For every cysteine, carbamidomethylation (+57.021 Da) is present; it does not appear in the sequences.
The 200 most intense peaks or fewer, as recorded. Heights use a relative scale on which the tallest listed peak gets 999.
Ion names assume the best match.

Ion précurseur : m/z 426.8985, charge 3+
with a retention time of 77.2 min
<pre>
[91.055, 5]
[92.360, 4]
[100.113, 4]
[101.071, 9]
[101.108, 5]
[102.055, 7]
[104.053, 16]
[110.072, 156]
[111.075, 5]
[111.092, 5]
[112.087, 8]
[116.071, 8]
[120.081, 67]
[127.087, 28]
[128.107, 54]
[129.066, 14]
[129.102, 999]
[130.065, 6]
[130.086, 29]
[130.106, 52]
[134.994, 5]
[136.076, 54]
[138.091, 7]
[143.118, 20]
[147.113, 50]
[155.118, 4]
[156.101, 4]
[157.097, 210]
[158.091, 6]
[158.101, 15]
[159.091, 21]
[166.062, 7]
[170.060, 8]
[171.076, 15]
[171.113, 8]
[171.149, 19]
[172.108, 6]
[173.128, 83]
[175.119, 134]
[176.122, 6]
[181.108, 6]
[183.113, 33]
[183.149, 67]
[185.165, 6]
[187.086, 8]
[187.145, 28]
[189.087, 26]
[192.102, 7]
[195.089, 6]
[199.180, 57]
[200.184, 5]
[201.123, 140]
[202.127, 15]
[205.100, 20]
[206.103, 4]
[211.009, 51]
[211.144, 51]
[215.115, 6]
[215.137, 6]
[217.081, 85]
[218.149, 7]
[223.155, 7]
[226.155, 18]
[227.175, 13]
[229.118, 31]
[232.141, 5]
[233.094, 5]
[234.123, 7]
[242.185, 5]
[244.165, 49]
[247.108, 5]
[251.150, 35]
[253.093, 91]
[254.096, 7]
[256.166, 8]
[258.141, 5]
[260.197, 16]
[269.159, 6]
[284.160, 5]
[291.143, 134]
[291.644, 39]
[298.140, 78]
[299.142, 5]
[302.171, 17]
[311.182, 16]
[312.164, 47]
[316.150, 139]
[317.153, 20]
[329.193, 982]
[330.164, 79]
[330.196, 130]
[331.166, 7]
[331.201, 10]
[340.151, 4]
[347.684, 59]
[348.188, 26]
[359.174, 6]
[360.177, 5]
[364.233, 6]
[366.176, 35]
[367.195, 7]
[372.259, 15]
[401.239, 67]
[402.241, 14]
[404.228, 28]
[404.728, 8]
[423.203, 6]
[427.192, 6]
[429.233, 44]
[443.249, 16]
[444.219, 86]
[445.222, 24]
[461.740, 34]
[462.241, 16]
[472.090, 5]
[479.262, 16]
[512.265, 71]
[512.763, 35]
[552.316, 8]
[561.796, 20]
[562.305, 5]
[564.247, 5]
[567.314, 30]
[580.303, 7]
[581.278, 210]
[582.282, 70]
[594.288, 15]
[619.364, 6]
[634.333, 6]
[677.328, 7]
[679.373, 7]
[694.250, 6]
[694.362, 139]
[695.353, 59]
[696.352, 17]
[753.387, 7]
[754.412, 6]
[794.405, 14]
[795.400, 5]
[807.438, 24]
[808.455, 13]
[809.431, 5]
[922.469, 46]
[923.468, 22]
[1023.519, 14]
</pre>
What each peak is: 110.072 (imm(H)), 111.075 (imm(H) M+1), 112.087 (imm(R-NH3)), 129.102 (a2), 130.106 (a2 M+1), 157.097 (b2), 158.091 (y1-NH3), 158.101 (b2 M+1), 173.128 (VT-CO internal), 175.119 (y1), 176.122 (y1 M+1), 183.113 (VT-H2O internal), 189.087 (TD-CO internal), 199.180 (II-CO internal), 200.184 (II-CO internal M+1), 201.123 (VT internal), 202.127 (VT internal M+1), 215.115 (y2-NH3), 217.081 (TD internal), 223.155 (IH-CO internal), 227.175 (II internal), 229.118 (DI internal), 232.141 (y2), 251.150 (IH internal), 253.093 (HD internal), 254.096 (HD internal M+1), 256.166 (b3), 291.143 (y5^2+), 291.644 (y5^2+ M+1), 298.140 (VTD-H2O internal), 299.142 (VTD-H2O internal M+1), 311.182 (y3-H2O), 312.164 (y3-NH3), 316.150 (VTD internal), 317.153 (VTD internal M+1), 329.193 (y3), 330.164 (TDI internal), 330.196 (y3 M+1), 331.166 (TDI internal M+1), 331.201 (y3 M+2), 347.684 (y6^2+), 348.188 (y6^2+ M+1), 364.233 (IIH internal), 366.176 (IHD internal), 404.228 (y7^2+), 404.728 (y7^2+ M+1), 429.233 (VTDI internal), 443.249 (TDII internal), 444.219 (y4), 445.222 (y4 M+1), 461.740 (y8^2+), 462.241 (y8^2+ M+1), 479.262 (DIIH internal), 512.265 (y9^2+), 512.763 (y9^2+ M+1), 561.796 (y10^2+), 564.247 (y5-NH3), 567.314 (b6-H2O), 581.278 (y5), 582.282 (y5 M+1), 694.362 (y6), 807.438 (y7), 922.469 (y8), 923.468 (y8 M+1), 1023.519 (y9)
Rank 1: GVVTDIIHDPGR (prob. 99%)
Modifications: none | Formula: C55H91N17O18 | Monoisotopic mass: 1277.6728 Da | Precursor error: +0.7 ppm | Intensity explained: 80% | Cleavages seen: 10 of 11 | Precursor neutral mass: 1277.674 Da | Residues the ladder does not order: G1-V2

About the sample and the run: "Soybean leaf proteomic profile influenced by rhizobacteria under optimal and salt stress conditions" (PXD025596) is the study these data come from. The biological source of the sample is Glycine max. Conditions of this sample: material: leaf; setting: growth chamber, vermiculite; time: 28 days after planting. Proteins were cut into peptides with trypsin. Measured on Q Exactive HF.